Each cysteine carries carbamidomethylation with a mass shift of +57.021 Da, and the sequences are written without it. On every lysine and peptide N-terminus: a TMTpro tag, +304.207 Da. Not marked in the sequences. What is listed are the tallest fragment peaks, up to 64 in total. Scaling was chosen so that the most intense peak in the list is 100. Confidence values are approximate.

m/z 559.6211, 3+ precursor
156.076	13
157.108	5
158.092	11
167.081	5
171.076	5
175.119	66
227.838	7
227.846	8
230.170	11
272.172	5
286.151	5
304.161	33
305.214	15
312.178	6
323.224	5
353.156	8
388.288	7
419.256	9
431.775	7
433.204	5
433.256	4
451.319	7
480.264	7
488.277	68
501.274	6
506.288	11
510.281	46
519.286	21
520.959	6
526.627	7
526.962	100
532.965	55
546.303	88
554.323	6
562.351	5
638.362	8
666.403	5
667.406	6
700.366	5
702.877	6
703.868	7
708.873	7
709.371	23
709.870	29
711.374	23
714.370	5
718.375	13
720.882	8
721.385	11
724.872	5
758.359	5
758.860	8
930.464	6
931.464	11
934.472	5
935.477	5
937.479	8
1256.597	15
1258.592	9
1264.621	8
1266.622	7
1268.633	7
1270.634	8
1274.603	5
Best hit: NS(+79.97)PEKEER (99%)
Mods: phosphorylation on S2
Elemental formula: C55[13C]14H116N15[15N]4O26P
Calculated mass: 1675.8428 Da
Cleavages seen: 6 of 7
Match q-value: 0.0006
Neutral mass: 1675.841 Da
Explained peaks: 175.119 [y1], 304.161 [y2], 433.204 [y3], 433.256 [y4^2], 546.303 [y6^2], 1258.592 [y7], 419.256 [b1], 157.108 [y1-H2O], 158.092 [y1-NH3], 286.151 [y2-H2O], 488.277 [b2-H3PO4], 714.370 [b4-H3PO4], 638.362 [b6-H3PO4^2], 702.877 [b7-H3PO4^2], 526.962 [precursor-H3PO4^3], 562.351 [int. EK], 305.214 [intact tag]

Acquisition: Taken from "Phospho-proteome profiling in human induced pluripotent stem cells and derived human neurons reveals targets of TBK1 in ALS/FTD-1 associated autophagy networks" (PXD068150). Sample organism: Homo sapiens. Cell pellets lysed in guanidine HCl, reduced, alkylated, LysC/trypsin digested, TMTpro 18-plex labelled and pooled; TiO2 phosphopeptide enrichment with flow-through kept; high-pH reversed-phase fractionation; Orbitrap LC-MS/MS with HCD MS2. Recorded for this sample: method: TMTpro 18-plex, Orbitrap HCD MS2. Peptides were generated by digestion with trypsin. The experiment used HCD for fragmentation.